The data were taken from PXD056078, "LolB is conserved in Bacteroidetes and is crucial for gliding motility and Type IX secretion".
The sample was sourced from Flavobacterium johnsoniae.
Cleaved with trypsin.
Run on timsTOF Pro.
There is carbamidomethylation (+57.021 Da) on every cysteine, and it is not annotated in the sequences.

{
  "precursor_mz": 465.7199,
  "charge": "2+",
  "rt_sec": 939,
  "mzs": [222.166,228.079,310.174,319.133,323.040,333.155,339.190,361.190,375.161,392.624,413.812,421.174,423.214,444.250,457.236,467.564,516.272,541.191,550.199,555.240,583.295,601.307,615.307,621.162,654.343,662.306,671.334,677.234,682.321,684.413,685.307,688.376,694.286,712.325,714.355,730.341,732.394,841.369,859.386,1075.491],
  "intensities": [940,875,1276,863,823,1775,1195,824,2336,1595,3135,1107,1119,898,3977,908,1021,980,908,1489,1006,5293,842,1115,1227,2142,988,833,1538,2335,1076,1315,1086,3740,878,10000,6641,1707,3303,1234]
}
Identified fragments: 310.174 [y2 +YK], 457.236 [y3 +F], 601.307 [y5 +SG], 730.341 [y6 +E], 859.386 [y7 +E], 583.295 [y5-H2O], 712.325 [y6-H2O], 841.369 [y7-H2O], 421.174 [int(ESGF)]
Proposed sequence: AEESGFYK (high)
Share of listed intensity explained: 41%
Backbone bonds with an ion: 5 of 7
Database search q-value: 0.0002
Neutral mass: 929.425 Da
Stretches of unproven order: S4-G5, Y7-K8